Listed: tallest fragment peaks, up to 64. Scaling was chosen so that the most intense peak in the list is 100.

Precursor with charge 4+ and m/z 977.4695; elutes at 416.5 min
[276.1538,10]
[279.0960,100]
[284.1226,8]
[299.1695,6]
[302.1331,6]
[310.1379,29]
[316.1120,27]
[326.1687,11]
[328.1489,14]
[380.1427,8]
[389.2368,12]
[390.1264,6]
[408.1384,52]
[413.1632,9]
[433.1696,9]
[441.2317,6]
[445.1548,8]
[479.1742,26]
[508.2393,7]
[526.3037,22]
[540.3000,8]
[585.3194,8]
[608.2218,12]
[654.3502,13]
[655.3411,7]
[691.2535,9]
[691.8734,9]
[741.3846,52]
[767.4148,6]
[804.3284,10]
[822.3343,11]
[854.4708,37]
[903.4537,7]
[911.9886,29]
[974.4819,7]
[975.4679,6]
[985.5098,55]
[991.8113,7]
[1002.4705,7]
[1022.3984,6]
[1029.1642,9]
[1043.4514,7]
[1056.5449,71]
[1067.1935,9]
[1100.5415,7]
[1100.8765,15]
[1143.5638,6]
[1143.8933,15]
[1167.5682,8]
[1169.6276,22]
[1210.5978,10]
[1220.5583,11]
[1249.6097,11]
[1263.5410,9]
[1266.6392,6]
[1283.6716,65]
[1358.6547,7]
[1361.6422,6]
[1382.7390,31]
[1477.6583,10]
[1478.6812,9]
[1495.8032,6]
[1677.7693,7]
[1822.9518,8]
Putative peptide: YDEAETLLQEAFDKDSNDPETLVNLAMISQHLEK 0.99
Mods: none
Elemental formula: C169H264N42O62S
Calculated monoisotopic mass: 3905.8517 Da
Precursor mass error: -0.7 ppm
Intensity explained: 78%
Backbone bonds with an ion: 16 of 33
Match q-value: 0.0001
From protein: Coatomer subunit epsilon (TRIADDRAFT_37307, B3RR57)
Location: 222-255
Neutral mass: 3905.849 Da
Fragment ions:
276.1538 → y2
279.0960 → b2
284.1226 → internal AET-H2O
299.1695 → internal NLA
302.1331 → internal AET
310.1379 → internal PET-H2O
316.1120 → internal DEA
328.1489 → internal PET
380.1427 → a3
389.2368 → y3
390.1264 → b3-H2O
408.1384 → b3
441.2317 → internal PETL
445.1548 → internal DEAE
479.1742 → b4
540.3000 → internal PETLV
585.3194 → y10^2+
608.2218 → b5
654.3502 → y5
691.2535 → b6-H2O
691.8734 → y12^2+
741.3846 → y6
804.3284 → b7-H2O
854.4708 → y7
911.9886 → y16^2+
985.5098 → y8
1029.1642 → y27^3+
1056.5449 → y9
1100.5415 → y29^3+
1100.8765 → y29^3+ 13C
1143.5638 → y30^3+
1143.8933 → y30^3+ 13C
1169.6276 → y10
1266.6392 → y11-NH3
1283.6716 → y11
1382.7390 → y12
1822.9518 → y16

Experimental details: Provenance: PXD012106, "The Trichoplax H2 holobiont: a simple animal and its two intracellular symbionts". Biological source: Trichoplax sp. H2. Experimental condition: material: whole animals. Cleavage enzyme: trypsin. Spectra were acquired by HCD fragmentation; the instrument was Q Exactive.